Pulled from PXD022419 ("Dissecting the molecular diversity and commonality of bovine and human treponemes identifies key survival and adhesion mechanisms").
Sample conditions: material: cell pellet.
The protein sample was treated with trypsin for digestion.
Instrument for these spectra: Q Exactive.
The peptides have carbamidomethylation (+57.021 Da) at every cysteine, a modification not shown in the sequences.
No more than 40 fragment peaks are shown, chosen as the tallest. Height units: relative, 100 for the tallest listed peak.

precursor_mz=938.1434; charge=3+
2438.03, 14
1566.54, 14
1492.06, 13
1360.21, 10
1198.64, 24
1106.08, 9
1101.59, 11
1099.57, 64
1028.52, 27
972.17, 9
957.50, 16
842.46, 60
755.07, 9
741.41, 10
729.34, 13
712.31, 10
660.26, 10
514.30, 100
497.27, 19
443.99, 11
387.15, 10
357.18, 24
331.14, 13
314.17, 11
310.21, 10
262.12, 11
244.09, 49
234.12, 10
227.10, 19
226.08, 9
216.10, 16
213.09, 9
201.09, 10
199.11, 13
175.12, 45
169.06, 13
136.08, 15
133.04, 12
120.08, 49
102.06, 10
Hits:
* NELTAAEIAEADCIIVAADTQVPLER, probability 90%
Modified residues: only the fixed ones
Precursor neutral mass: 2811.408 Da
Residues whose order the peaks leave open: N1-E2, T4-E7, I8-I15, Q21-V22, P23-E25
Fragment assignments: 175.12 y1; 514.30 y4; 741.41 y6; 842.46 y7; 957.50 y8; 1028.52 y9; 1099.57 y10; 1198.64 y11; 244.09 b2; 357.18 b3; 729.34 b7; 497.27 y4-NH3; 226.08 b2-H2O; 712.31 b7-NH3; 216.10 a2; 201.09 int. AE; 314.17 int. AEI; 387.15 int. AEAD; 102.06 E immonium; 133.04 C(cam) immonium